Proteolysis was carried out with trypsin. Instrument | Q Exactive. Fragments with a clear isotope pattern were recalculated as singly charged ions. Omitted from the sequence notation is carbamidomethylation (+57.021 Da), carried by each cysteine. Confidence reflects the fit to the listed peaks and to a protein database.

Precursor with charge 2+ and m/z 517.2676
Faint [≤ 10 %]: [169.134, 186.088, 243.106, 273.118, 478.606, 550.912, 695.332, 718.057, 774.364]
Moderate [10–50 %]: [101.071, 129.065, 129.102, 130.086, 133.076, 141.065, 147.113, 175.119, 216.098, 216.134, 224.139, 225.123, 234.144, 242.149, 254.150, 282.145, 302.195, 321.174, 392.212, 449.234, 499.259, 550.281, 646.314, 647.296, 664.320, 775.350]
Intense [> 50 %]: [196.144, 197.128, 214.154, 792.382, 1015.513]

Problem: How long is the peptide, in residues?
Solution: Number of residues: 11.

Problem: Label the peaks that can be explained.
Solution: 147.113: y1+ | 234.144: y2+ | 321.174: y3+ | 392.212: y4+ | 449.234: y5+ | 225.123: y5++ | 550.281: y6+ | 664.320: y7+ | 792.382: y9+ | 242.149: b2+ | 129.102: y1-H2O+ | 130.086: y1-NH3+ | 216.134: y2-H2O+ | 646.314: y7-H2O+ | 647.296: y7-NH3+ | 774.364: y9-H2O+ | 775.350: y9-NH3+ | 224.139: b2-H2O+ | 282.145: b3-NH3+ | 101.071: a1+ | 214.154: a2+ | 129.065: internal GA | 186.088: internal AN | 216.098: internal NT | 243.106: internal GAN | 273.118: internal NTG

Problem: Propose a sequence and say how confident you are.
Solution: QLGANTGASSK (prob. 0.99)

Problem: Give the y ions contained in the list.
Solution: y1, y2, y3, y4, y5, y6, y7 and y9.